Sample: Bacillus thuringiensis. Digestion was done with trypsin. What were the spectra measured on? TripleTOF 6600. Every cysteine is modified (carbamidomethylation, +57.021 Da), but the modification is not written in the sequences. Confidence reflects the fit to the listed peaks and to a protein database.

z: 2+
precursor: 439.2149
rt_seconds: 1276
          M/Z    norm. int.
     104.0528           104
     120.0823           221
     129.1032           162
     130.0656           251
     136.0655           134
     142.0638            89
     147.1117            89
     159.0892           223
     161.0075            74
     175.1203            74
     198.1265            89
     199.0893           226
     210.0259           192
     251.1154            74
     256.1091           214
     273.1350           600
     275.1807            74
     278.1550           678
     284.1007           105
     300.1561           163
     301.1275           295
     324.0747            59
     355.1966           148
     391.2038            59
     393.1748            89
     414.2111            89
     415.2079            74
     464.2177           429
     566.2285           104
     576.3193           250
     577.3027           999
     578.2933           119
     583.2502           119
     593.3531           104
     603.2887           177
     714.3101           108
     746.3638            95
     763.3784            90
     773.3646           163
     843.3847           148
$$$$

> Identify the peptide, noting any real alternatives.
NWLADMK [0.99]

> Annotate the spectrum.
- y5, 577.3027
- y2, 278.1550
- a2, 273.1350
- y4, 464.2177
- b2, 301.1275
- imm(W), 159.0892
- internal-LAD, 300.1561
- y1-H2O, 129.1032
- b5-NH3, 583.2502
- b2-NH3, 284.1007
- imm(M), 104.0528
- y6-NH3, 746.3638
- y6, 763.3784
- y3, 393.1748
- b3, 414.2111
- y1, 147.1117

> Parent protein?
Cytochrome c oxidase subunit 2 (ctaC, A0A9X6W5Q6), residues 235 to 241 (not unique: other genes encoding it, 1).